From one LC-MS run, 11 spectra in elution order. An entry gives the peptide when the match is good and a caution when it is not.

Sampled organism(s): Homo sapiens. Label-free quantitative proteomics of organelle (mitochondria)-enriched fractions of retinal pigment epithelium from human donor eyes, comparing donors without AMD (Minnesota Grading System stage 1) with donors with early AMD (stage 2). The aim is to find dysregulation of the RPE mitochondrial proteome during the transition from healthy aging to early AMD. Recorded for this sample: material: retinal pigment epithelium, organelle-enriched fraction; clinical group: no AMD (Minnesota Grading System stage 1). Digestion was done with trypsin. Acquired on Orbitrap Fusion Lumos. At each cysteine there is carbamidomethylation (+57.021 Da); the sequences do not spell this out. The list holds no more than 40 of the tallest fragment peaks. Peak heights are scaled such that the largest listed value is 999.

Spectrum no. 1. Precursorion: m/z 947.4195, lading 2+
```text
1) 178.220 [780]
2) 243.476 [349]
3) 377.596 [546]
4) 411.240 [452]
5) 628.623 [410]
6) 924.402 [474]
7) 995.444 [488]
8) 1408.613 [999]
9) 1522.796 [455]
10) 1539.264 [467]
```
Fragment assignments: 924.402 [y8]; 995.444 [y9]; 1408.613 [y13]
Rank 1: AAGSAQGNNQACNSTSEVK [tentative]

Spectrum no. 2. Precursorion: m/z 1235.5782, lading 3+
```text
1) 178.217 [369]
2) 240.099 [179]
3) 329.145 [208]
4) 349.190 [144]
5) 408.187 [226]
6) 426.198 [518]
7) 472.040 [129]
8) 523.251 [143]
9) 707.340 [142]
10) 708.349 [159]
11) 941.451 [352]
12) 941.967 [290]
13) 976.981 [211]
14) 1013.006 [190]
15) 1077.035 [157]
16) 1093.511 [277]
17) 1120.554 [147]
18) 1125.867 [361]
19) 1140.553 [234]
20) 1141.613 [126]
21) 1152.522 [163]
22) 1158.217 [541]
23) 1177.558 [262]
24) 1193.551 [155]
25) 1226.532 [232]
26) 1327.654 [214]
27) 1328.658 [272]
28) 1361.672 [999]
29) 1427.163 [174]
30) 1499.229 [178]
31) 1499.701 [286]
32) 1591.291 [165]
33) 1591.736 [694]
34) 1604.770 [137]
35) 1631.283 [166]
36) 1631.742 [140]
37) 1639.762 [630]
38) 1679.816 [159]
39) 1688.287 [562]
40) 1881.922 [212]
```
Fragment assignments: no ion series assigned
Rank 1: unknown

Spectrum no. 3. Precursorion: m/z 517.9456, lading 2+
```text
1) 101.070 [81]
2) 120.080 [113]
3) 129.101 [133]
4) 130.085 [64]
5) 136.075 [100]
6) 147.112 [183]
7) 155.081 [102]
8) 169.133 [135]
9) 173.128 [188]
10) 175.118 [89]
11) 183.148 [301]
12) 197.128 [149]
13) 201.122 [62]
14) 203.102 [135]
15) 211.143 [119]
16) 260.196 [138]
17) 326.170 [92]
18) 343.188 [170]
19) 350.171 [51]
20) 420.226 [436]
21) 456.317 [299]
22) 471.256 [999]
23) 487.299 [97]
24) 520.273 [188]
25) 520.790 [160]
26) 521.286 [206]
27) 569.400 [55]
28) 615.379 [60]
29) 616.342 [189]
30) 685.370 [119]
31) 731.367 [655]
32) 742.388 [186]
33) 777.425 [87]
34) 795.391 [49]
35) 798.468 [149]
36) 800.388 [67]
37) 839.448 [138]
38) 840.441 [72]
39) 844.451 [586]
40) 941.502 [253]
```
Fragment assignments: no ion series assigned
Rank 1: no peptide assigned

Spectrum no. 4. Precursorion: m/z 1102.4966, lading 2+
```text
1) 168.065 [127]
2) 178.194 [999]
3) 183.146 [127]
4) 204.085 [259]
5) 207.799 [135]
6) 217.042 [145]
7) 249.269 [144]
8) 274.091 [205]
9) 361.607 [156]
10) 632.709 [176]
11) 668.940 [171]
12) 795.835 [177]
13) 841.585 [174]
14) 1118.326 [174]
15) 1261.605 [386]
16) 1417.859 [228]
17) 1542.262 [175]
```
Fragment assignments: 1261.605 [y12]
Rank 1: EEPLSEEEPCTSTAIASPEK [tentative]

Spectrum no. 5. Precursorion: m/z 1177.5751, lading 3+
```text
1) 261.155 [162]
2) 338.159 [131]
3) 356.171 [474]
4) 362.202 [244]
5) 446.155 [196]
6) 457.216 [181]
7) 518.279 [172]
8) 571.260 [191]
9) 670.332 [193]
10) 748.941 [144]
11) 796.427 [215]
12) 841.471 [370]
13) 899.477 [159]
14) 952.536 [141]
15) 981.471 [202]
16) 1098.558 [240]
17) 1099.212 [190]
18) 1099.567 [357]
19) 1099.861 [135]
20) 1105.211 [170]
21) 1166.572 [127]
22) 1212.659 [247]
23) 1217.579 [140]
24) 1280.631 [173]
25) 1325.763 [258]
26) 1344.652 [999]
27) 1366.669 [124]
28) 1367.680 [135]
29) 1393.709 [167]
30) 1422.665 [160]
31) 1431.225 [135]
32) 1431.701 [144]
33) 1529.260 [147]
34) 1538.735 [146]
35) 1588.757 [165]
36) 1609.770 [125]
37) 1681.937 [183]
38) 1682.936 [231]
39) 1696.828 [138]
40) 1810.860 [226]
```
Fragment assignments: no ion series assigned
Rank 1: unassigned

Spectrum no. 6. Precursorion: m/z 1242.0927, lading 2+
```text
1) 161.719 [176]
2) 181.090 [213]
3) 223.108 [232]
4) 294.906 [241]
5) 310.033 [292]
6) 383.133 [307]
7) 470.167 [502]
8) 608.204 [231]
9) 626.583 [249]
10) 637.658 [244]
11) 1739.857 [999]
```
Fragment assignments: 1739.857 [y16]
Rank 1: EVM[Oxidation]DPREAAQAIFASMARAM[Oxidation]QK [doubtful]; or EVM[Oxidation]DPREAAQAIFASM[Oxidation]ARAMQK [doubtful]; or EVMDPREAAQAIFASM[Oxidation]ARAM[Oxidation]QK [doubtful]

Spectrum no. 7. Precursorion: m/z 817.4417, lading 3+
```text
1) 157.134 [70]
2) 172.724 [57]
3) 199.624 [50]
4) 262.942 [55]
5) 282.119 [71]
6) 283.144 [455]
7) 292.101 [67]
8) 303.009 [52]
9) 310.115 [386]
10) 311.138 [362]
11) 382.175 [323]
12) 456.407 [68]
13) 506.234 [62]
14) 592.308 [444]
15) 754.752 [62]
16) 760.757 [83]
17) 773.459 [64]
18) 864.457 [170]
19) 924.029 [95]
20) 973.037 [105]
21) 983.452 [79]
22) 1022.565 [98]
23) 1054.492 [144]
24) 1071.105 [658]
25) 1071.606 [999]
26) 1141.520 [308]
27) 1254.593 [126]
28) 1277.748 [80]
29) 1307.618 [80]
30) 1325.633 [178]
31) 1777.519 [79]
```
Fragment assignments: 864.457 [y8]; 973.037 [y18^2]; 1022.565 [y19^2]; 1071.105 [y20^2]; 310.115 [b3]; 506.234 [b5]; 292.101 [b3-18]; 282.119 [a3]; 1071.606 [y20^2 13C]
Rank 1: DGHPVVVNILIGRTDFRDGSIAV [tentative]

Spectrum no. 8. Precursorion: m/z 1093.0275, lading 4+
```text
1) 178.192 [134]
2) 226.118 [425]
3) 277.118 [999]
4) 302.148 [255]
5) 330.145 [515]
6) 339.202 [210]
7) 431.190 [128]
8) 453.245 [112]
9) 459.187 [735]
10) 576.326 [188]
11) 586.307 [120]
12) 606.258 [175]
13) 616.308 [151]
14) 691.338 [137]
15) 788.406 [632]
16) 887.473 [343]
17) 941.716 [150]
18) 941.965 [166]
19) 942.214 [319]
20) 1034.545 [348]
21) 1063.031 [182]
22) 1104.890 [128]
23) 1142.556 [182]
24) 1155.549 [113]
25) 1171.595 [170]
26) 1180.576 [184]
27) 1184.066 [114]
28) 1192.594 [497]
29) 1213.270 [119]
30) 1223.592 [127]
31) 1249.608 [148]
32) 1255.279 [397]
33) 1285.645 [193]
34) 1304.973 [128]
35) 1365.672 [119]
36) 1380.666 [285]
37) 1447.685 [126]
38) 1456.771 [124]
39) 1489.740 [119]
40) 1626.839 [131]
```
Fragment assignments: 576.326 [y4]; 788.406 [y6]; 887.473 [y7]; 1034.545 [y8]; 1171.595 [y9]; 586.307 [y9^2]; 1285.645 [y10]; 1192.594 [y20^2]; 1142.556 [y28^3]; 1255.279 [y31^3]; 330.145 [b3]; 459.187 [b4]; 606.258 [b5]; 302.148 [a3]; 431.190 [a4]; 226.118 [internal PQ]; 277.118 [internal FE]; 339.202 [internal PQI]; 453.245 [internal PQIN]; 616.308 [internal PQINY]
Rank 1: [Gln->pyro-Glu]-QAFEFPQINYQKYCGKPYTYAYGLGLNHFVPDRLCK [fairly confident]
Precursor mass error: -2.7 ppm; Protein match: Retinoid isomerohydrolase (RPE65, Q16518)

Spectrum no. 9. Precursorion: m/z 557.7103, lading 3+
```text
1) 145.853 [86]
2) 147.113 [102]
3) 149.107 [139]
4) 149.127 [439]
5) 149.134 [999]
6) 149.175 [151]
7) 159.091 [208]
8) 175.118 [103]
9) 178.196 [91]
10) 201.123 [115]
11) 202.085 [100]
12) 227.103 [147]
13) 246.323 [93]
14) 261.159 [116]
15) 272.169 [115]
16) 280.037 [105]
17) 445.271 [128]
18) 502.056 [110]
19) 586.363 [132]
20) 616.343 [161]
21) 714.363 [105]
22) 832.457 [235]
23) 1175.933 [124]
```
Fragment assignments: no ion series assigned
Rank 1: unidentified

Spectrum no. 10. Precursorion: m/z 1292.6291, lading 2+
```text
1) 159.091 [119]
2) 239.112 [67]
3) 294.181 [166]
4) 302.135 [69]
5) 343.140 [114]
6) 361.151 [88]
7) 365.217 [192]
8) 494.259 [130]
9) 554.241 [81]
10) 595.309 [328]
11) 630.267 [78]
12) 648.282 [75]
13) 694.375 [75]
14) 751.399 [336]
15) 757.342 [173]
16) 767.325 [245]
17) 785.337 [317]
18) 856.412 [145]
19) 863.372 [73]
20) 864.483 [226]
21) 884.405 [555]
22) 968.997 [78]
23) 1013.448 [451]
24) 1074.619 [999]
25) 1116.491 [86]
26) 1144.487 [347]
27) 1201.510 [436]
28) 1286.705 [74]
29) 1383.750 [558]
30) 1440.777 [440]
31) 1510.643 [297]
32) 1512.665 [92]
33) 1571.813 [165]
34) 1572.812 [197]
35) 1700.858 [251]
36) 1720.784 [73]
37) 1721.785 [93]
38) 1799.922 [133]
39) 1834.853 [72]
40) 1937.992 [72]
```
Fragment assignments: no ion series assigned
Rank 1: unassigned

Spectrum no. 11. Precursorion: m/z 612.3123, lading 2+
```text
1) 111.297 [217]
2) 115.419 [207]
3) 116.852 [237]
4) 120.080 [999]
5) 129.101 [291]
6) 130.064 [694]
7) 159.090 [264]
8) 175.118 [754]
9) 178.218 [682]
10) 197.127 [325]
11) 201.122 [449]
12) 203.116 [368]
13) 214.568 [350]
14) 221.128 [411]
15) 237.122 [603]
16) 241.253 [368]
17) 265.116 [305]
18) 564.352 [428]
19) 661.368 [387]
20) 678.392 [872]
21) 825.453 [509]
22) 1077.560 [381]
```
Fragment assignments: 175.118 [y1]; 564.352 [y4]; 678.392 [y5]; 825.453 [y6]; 661.368 [y5-17]; 120.080 [imm(F)]; 159.090 [imm(W)]
Rank 1: [Gln->pyro-Glu]-QWTFNYILR [fairly confident]
Precursor mass error: -2.8 ppm; Protein match: Rab-like protein 6 (RABL6, Q3YEC7)